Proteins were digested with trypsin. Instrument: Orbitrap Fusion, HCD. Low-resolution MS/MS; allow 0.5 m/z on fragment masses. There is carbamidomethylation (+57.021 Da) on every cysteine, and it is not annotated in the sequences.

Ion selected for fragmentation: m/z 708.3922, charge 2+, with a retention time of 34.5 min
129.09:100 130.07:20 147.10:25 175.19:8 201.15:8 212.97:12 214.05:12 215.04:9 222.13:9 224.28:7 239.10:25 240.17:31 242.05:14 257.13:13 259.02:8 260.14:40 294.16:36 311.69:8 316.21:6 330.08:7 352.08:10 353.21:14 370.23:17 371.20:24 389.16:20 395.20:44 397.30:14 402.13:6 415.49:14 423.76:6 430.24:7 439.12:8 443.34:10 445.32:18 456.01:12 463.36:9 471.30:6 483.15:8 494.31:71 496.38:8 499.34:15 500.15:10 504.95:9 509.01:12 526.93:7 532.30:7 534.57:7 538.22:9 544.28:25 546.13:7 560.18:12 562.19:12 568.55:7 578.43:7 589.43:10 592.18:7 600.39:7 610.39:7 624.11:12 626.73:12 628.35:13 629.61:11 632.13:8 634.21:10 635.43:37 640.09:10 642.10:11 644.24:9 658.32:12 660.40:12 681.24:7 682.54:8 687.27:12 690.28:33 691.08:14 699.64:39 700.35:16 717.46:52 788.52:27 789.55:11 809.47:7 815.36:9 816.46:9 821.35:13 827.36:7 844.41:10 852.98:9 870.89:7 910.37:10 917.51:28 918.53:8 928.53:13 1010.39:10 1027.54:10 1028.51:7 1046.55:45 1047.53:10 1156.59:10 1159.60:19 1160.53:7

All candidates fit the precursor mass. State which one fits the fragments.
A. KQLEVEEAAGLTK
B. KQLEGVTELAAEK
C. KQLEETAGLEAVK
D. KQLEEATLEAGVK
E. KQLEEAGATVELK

E: KQLEEAGATVELK. Count the b and y ions that match: 11 for A, 13 for B, 13 for C, 14 for D and 23 for E.

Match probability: 99%
Ion assignments: 129.09 y_1-H2O, 147.10 y_1, 239.10 b_2-H2O, 240.17 b_2-NH3, 257.13 b_2, 260.14 y_2, 353.21 b_3-NH3, 370.23 b_3, 371.20 y_3-H2O, 389.16 y_3, 395.20 y_8++, 499.34 b_4, 589.43 y_5, 600.39 a_5, 610.39 b_5-H2O, 628.35 b_5, 635.43 b_12++ or y_12-H2O++, 660.40 y_6, 699.64 parent-H2O++, 717.46 y_7, 788.52 y_8, 789.55 y_8 isotope, 809.47 b_8-H2O, 827.36 b_8, 917.51 y_9, 918.53 y_9 isotope, 928.53 b_9, 1027.54 b_10, 1046.55 y_10, 1047.53 y_10 isotope, 1156.59 b_11, 1159.60 y_11, 1160.53 y_11 isotope